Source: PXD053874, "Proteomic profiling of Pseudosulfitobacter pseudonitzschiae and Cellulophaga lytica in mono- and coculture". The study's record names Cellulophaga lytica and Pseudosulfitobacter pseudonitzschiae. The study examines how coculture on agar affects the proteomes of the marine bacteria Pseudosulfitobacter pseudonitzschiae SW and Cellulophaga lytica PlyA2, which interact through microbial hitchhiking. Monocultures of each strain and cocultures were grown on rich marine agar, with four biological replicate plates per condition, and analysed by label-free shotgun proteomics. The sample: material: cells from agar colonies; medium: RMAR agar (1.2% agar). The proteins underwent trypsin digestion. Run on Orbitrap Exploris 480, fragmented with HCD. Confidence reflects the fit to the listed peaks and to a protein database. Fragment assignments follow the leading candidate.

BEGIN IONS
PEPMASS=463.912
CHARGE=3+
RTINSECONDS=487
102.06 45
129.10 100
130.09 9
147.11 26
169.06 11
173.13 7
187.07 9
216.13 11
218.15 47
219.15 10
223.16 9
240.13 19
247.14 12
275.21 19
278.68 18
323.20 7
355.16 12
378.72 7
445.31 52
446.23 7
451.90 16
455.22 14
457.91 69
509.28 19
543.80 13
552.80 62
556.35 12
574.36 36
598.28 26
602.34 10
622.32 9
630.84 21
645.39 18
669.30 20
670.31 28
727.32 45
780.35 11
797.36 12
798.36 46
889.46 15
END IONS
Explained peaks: 147.11 is y1, 275.21 is y2, 445.31 is y4, 223.16 is y4^2, 574.36 is y5, 645.39 is y6, 323.20 is y6^2, 889.46 is y8, 509.28 is y9^2, 552.80 is y10^2, 630.84 is y12^2, 187.07 is b2, 622.32 is b12^2, 129.10 is y1-H2O, 130.09 is y1-NH3, 556.35 is y5-H2O, 278.68 is y5-H2O^2, 378.72 is y7-H2O^2, 543.80 is y10-H2O^2, 169.06 is b2-H2O, 355.16 is b4-H2O, 598.28 is b6-H2O, 727.32 is b7-H2O, 798.36 is b8-H2O, 102.06 is a1, 457.91 is parent-H2O^3, 216.13 is int SK
Best match: EGVSKDEAEGIKK
P(correct): 0.99
PTMs: none | Calculated mass: 1388.7147 Da | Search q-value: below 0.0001 | Protein: Large ribosomal subunit protein bL12 (rplL, F0RA31) | Measured neutral mass: 1388.714 Da | Order not shown by the fragments: D6-E7, G10-I11